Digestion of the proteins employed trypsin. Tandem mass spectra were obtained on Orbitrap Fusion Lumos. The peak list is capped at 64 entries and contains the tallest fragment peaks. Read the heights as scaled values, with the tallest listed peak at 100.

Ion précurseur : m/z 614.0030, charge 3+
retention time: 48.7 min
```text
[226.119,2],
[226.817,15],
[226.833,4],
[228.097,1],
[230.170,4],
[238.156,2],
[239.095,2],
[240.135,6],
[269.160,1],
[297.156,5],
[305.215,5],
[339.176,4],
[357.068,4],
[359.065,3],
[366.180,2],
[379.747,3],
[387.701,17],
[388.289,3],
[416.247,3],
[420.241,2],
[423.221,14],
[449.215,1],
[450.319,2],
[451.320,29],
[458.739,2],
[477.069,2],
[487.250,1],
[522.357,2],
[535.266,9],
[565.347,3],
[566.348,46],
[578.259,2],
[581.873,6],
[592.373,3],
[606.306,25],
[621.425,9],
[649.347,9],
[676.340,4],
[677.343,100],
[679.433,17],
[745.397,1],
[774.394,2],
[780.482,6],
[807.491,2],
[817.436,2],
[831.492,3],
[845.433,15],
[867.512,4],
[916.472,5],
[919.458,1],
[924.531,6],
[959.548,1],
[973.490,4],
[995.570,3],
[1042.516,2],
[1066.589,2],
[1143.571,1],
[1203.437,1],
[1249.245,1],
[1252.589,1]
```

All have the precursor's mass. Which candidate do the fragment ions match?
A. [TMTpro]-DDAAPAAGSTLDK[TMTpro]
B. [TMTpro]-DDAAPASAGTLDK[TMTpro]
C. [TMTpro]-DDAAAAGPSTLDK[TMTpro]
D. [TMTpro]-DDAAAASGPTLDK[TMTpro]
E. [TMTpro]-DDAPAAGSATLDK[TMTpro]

A, [TMTpro]-DDAAPAAGSTLDK[TMTpro]. Series b and y, matched ions: 15 for A, 12 for B, 10 for C, 8 for D and 11 for E.

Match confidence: 0.99
Peak assignments: 677.343 -> b4, 566.348 -> y2, 451.320 -> y1, 606.306 -> b3, 679.433 -> y3, 845.433 -> b6, 535.266 -> b2, 649.347 -> a4, 780.482 -> y4, 924.531 -> y6, 240.135 -> int AAP, 305.215 -> intact tag, 297.156 -> int PAAG, 916.472 -> b7, 867.512 -> y5, 973.490 -> b8, 995.570 -> y7, 774.394 -> b5, 420.241 -> b1, 1042.516 -> b9-H2O, 817.436 -> a6, 1143.571 -> b10-H2O